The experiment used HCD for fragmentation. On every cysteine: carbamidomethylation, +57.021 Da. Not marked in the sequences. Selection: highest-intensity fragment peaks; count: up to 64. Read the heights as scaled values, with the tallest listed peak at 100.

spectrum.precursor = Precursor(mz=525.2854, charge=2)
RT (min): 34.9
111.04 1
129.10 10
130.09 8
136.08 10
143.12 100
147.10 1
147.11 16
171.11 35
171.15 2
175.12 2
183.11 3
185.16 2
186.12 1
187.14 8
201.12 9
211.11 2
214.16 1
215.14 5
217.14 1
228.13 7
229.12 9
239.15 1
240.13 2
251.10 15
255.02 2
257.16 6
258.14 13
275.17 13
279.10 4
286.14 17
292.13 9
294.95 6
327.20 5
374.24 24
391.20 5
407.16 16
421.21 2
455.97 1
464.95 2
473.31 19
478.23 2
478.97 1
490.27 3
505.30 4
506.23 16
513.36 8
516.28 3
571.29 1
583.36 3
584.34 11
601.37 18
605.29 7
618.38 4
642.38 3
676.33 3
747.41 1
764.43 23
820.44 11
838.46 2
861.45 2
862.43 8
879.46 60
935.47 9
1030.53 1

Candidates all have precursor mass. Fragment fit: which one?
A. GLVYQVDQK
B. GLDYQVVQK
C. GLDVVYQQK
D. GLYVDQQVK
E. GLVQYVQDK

Final answer: B, GLDYQVVQK. Matched b and y fragment ions: 4 for A, 10 for B, 6 for C, 5 for D and 3 for E.

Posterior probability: 0.99
Explained peaks: 129.10 y1-H2O, 130.09 y1-NH3, 136.08 imm Y, 143.12 a2, 147.11 y1, 171.11 b2, 201.12 internal LD-CO, 228.13 internal QV, 229.12 internal LD, 251.10 internal DY-CO, 257.16 y2-H2O, 258.14 a3, 275.17 y2, 279.10 internal DY, 286.14 b3, 292.13 internal YQ, 327.20 internal QVV, 374.24 y3, 391.20 internal YQV, 407.16 internal DYQ, 473.31 y4, 490.27 internal YQVV, 506.23 internal DYQV, 516.28 p-H2O^2, 584.34 y5-NH3, 601.37 y5, 676.33 b6, 747.41 y6-NH3, 764.43 y6, 861.45 y7-H2O, 862.43 y7-NH3, 879.46 y7